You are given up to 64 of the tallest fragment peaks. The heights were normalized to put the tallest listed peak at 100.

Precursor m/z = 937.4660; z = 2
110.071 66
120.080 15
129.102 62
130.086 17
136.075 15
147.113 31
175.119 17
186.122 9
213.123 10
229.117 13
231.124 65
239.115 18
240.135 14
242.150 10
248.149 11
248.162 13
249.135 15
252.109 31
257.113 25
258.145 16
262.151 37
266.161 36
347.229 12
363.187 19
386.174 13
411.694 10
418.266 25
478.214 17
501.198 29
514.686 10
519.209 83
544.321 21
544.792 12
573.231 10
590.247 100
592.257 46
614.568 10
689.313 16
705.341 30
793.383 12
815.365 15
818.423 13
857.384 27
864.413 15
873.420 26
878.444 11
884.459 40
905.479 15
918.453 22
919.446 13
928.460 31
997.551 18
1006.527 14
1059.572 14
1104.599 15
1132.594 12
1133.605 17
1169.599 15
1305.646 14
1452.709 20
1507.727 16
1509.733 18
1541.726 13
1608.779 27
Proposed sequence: KHTEGFDIQLINDSEK [0.99]
PTMs: none
Theoretical neutral mass: 1872.9218 Da
Precursor error: -2.3 ppm
Share of listed intensity explained: 38%
Cleavages seen: 11 of 15
Species: Prevotella intermedia
Residues whose order the peaks leave open: E4-D7, S14-E15
Peaks accounted for:
y1 +K	147.113
y3 +SE	363.187
y4 +D	478.214
y5 +N	592.257
y6 +I	705.341
y7 +L	818.423
y9 +IQ	1059.572
y13	1507.727
y14 +T	1608.779
y15(2+) +H	873.420
b2 +KH	266.161
b7	815.365
b8 +I	928.460
b10 +QL	1169.599
b15(2+)	864.413
y1-H2O	129.102
y1-NH3	130.086
y2-H2O	258.145
b2-H2O	248.149
b2-NH3	249.135
imm H	110.071
imm F	120.080
Another precursor seems to contribute: HNIGPDQDIPAGDVGVGGR [z=2] - y1 175.119, b2 252.109, y6 544.321, y10 884.459, y15 1452.709, y16 1509.733

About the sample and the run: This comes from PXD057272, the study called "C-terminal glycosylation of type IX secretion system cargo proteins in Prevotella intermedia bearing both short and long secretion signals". Species sampled: Prevotella intermedia ATCC 25611 = DSM 20706. Experimental condition: strain: ATCC 25611; medium: brain-heart infusion and tryptic soy broth with hemin, vitamin K and cysteine; time: 24 h growth. The digestion used trypsin. The instrument in this experiment was Orbitrap Fusion Lumos.